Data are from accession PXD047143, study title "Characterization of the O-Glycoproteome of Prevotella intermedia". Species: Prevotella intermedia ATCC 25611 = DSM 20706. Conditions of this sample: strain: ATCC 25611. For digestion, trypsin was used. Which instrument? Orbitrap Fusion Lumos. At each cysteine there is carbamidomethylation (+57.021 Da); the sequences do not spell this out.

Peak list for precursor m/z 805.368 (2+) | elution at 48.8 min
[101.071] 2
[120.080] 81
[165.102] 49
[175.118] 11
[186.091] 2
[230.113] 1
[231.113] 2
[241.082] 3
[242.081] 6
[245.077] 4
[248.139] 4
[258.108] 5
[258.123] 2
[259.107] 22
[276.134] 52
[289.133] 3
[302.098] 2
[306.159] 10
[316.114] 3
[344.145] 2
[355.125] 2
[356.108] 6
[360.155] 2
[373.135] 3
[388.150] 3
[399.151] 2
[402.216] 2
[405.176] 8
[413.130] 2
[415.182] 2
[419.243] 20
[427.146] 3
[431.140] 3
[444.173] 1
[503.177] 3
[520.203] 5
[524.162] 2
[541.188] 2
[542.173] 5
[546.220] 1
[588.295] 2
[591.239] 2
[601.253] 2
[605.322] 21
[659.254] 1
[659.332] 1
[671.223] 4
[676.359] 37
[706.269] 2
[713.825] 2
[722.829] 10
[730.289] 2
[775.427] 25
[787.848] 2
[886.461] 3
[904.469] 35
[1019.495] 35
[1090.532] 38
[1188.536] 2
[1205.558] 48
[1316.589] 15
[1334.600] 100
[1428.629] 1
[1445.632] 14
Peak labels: 101.071 imm(Q); 120.080 imm(F); 175.118 y1; 230.113 int QE-CO; 245.077 int ED; 248.139 a2; 258.108 int QE; 258.123 b2-H2O; 259.107 b2-NH3; 276.134 b2; 289.133 y2-NH3; 302.098 int DAD; 306.159 y2; 316.114 int EDA; 344.145 int DEV; 355.125 int QED-H2O; 373.135 int QED; 388.150 b3-NH3; 402.216 y3-NH3; 405.176 b3; 415.182 int ADEV; 419.243 y3; 431.140 int EDAD; 444.173 int QEDA; 503.177 b4-NH3; 520.203 b4; 588.295 y4-NH3; 591.239 b5; 605.322 y4; 659.332 y5-NH3; 676.359 y5; 706.269 b6; 722.829 y12-H2O++; 775.427 y6; 886.461 y7-H2O; 904.469 y7; 1019.495 y8; 1090.532 y9; 1188.536 y10-NH3; 1205.558 y10; 1316.589 y11-H2O; 1334.600 y11; 1445.632 y12-NH3
Putative IDs:
1. FQEDADEVAWLMR - 99%
Mods: none; Elemental formula: C71H104N18O23S; Monoisotopic mass: 1608.7242 Da; Cleavages seen: 11 of 12; Order taken from the database: F1-Q2